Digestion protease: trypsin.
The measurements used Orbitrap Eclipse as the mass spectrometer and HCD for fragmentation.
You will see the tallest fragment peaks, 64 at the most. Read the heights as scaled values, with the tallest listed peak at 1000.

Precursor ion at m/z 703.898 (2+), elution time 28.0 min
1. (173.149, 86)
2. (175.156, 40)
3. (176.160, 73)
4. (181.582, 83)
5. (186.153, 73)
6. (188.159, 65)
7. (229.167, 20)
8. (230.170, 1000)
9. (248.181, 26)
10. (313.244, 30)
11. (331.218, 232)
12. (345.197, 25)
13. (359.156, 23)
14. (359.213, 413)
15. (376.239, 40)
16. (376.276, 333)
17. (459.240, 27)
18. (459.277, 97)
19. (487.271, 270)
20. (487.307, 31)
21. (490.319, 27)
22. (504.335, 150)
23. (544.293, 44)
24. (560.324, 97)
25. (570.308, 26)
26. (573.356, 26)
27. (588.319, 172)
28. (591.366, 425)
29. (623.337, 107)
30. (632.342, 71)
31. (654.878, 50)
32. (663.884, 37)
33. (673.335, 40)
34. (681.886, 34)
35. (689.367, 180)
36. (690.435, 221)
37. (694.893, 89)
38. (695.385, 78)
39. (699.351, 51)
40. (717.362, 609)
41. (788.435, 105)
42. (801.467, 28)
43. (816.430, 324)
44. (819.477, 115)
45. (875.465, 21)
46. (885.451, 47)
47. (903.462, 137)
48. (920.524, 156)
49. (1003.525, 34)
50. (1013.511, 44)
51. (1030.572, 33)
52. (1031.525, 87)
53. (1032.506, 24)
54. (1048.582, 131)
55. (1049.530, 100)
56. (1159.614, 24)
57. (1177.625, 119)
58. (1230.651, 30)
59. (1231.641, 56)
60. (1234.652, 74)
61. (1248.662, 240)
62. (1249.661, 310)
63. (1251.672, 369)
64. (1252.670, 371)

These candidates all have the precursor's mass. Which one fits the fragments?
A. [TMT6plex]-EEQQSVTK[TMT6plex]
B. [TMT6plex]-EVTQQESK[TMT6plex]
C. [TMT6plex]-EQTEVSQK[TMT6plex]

C. How many b and y ions match? 4 for A, 4 for B and 14 for C.

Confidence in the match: 0.99
Labelled peaks: 230.170 (intact tag) | 331.218 (a1) | 359.156 (internal-QTE) | 359.213 (b1) | 376.276 (y1) | 459.277 (a2) | 487.271 (b2) | 487.307 (y2-NH3) | 504.335 (y2) | 560.324 (a3) | 570.308 (b3-H2O) | 573.356 (y3-H2O) | 588.319 (b3) | 591.366 (y3) | 689.367 (a4) | 690.435 (y4) | 694.893 (precursor-H2O(2+)) | 695.385 (precursor-NH3(2+)) | 699.351 (b4-H2O) | 717.362 (b4) | 788.435 (a5) | 801.467 (y5-H2O) | 816.430 (b5) | 819.477 (y5) | 875.465 (a6) | 885.451 (b6-H2O) | 903.462 (b6) | 920.524 (y6) | 1003.525 (a7) | 1013.511 (b7-H2O) | 1030.572 (y7-H2O) | 1031.525 (b7) | 1048.582 (y7)